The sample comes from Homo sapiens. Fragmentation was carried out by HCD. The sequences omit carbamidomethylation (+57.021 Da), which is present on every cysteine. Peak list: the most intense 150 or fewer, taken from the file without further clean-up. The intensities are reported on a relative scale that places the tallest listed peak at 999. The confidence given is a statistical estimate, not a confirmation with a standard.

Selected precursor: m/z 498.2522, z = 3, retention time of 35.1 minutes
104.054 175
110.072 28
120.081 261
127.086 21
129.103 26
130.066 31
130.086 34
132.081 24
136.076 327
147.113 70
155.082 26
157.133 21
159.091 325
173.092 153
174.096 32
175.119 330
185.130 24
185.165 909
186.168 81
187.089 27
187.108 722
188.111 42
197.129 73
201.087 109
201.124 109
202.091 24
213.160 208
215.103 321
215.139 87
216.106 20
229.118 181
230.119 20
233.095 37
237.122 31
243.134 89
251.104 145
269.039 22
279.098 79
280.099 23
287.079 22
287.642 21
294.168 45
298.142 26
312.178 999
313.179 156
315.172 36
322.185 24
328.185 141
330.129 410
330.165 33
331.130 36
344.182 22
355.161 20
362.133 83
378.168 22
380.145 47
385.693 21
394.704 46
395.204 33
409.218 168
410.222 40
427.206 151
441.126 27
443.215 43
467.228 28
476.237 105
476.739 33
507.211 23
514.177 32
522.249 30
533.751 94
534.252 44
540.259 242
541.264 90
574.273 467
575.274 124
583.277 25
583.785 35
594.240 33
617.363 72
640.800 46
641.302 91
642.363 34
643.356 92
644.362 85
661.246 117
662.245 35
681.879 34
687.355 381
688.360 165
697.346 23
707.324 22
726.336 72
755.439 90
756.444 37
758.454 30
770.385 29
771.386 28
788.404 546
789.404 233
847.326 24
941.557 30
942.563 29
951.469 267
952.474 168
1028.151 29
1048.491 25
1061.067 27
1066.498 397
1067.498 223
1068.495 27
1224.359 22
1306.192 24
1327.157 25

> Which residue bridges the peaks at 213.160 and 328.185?
For a gap of 115.025, the match is aspartate (D), with residue mass 115.027.

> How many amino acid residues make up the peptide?
12 amino acid residues.

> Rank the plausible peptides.
- VLDVDYTLFDHR (prob. 0.99)

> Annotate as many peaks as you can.
110.072 -> imm. H; 120.081 -> imm. F; 136.076 -> imm. Y; 175.119 -> y(1); 185.165 -> a(2); 186.168 -> a(2) M+1; 187.108 -> int. DV-CO; 188.111 -> int. DV-CO M+1; 197.129 -> int. TL-H2O; 201.124 -> int. LD-CO; 213.160 -> b(2); 215.103 -> int. DV; 215.139 -> int. TL; 216.106 -> int. DV M+1; 229.118 -> int. LD; 230.119 -> int. LD M+1; 251.104 -> int. DY-CO; 279.098 -> int. DY; 280.099 -> int. DY M+1; 287.642 -> y(4)^2; 294.168 -> y(2)-H2O; 312.178 -> y(2); 313.179 -> y(2) M+1; 328.185 -> b(3); 330.129 -> int. DVD; 331.130 -> int. DVD M+1; 344.182 -> y(5)^2; 362.133 -> int. DYT-H2O; 378.168 -> int. VDY; 380.145 -> int. DYT; 394.704 -> y(6)^2; 395.204 -> y(6)^2 M+1; 427.206 -> y(3); 443.215 -> int. LDVD; 467.228 -> y(7)-H2O^2; 476.237 -> y(7)^2; 476.739 -> y(7)^2 M+1; 533.751 -> y(8)^2; 534.252 -> y(8)^2 M+1; 574.273 -> y(4); 575.274 -> y(4) M+1; 640.800 -> y(10)^2; 687.355 -> y(5); 688.360 -> y(5) M+1; 697.346 -> y(11)^2; 770.385 -> y(6)-H2O; 771.386 -> y(6)-H2O M+1; 788.404 -> y(6); 789.404 -> y(6) M+1; 951.469 -> y(7); 952.474 -> y(7) M+1; 1048.491 -> y(8)-H2O; 1066.498 -> y(8); 1067.498 -> y(8) M+1; 1068.495 -> y(8) M+2